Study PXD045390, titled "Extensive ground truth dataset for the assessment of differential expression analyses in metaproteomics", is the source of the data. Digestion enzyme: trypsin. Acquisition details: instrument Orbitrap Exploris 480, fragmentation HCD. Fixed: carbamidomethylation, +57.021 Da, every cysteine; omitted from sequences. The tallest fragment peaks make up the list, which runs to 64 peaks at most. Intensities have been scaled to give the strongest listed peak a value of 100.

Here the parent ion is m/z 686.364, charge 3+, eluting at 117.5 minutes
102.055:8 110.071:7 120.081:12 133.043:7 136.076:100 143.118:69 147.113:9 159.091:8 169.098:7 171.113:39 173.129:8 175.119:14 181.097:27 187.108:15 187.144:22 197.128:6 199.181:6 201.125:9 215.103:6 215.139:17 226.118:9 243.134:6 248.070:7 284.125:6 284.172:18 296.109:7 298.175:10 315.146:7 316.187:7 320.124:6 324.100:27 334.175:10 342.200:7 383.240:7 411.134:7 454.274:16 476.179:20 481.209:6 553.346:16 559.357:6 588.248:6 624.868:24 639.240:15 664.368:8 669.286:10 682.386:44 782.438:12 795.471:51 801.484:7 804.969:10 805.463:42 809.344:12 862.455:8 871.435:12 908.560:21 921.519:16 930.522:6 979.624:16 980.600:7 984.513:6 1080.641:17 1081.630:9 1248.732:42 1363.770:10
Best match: AVYCSLDPATAILEVAVHK
Conf.: 0.99
Chemical formula: C92H149N23O28S | Matched intensity: 67% | Bond coverage: 14 of 18 | Neutral mass: 2056.070 Da | Residues whose order the peaks leave open: A1-V2, S5-L6, P8-A9, T10-A11
Assigned peaks: 102.055 [imm E], 110.071 [imm H], 133.043 [imm C(cam)], 136.076 [imm Y], 143.118 [a2], 147.113 [y1], 169.098 [internal PA], 171.113 [b2], 173.129 [internal SL-CO], 201.125 [internal SL], 215.139 [internal LE-CO], 243.134 [internal LE], 248.070 [internal CS], 284.125 [internal DPA], 284.172 [y2], 296.109 [internal YC-CO], 324.100 [internal YC], 334.175 [b3], 342.200 [internal LEV], 383.240 [y3], 411.134 [internal YCS], 454.274 [y4], 476.179 [internal CSLD], 553.346 [y5], 624.868 [y12^2+], 682.386 [y6], 782.438 [y15^2+], 795.471 [y7], 809.344 [b7], 862.455 [y16^2+], 908.560 [y8], 984.513 [y18-H2O^2+], 1080.641 [y10], 1248.732 [y12], 1363.770 [y13]